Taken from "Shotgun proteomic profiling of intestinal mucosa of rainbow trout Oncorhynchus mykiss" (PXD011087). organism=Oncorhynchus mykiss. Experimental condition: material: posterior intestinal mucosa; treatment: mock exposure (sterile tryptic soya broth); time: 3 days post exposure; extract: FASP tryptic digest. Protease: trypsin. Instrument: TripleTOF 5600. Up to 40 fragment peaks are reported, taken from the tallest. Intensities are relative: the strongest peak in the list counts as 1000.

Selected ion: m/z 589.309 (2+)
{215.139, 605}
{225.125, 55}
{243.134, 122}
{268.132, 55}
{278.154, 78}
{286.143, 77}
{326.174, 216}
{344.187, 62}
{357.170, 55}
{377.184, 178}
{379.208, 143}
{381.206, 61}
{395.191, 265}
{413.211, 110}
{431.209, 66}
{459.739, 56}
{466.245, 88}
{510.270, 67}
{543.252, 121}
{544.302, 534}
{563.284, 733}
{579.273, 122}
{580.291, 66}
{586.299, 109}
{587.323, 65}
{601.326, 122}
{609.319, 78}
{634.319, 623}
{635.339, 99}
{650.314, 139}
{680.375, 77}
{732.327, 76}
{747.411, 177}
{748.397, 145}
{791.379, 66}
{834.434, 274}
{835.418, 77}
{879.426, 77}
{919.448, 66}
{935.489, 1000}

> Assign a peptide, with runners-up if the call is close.
EITSLAPSTMK
Certainty: 99%
Competing matches: n/a

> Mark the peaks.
[(215.139, "a2"), (225.125, "b2-H2O"), (243.134, "b2"), (268.132, "int(PST-H2O)"), (278.154, "y2"), (286.143, "int(PST)"), (326.174, "b3-H2O"), (344.187, "b3"), (379.208, "y3"), (431.209, "b4"), (459.739, "y9-NH3++"), (544.302, "b5"), (563.284, "y5"), (634.319, "y6"), (747.411, "y7"), (834.434, "y8"), (935.489, "y9")]

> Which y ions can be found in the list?
y2, y3, y5, y6, y7, y8 and y9.